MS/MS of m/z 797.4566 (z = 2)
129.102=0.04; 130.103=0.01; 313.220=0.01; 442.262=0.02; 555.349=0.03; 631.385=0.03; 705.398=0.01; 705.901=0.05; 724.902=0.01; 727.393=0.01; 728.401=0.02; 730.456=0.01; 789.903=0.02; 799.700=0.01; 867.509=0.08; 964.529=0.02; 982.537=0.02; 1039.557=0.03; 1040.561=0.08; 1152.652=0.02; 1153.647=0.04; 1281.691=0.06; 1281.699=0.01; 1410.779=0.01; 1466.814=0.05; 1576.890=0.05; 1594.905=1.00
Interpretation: AIKELGDHVTNLRK [near certain, 99%]
Formula: C69H120N22O21; Precursor mass error: -0.7 ppm; From protein: Ferritin heavy chain (FTH1, P02794); Neutral mass: 1592.899 Da; Stretches of unproven order: A1-I2, T10-K14
Ions assigned: y1-H2O (129.102) | b3 (313.220) | b4 (442.262) | b5 (555.349) | y5 (631.385) | y12^2 (705.398) | b7 (727.393) | y6 (730.456) | y7 (867.509) | y8-H2O (964.529) | y8 (982.537) | y9 (1039.557) | y10 (1152.652) | y11 (1281.691)

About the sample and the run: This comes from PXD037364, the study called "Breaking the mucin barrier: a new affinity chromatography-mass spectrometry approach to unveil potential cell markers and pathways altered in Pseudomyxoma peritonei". The study covers Homo sapiens and Trypanosoma cruzi cruzi. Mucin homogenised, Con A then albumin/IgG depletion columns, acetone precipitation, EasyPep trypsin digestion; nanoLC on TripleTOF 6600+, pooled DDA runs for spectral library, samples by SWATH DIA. Cleaved with trypsin. Mass spectrometer used: TripleTOF 6600.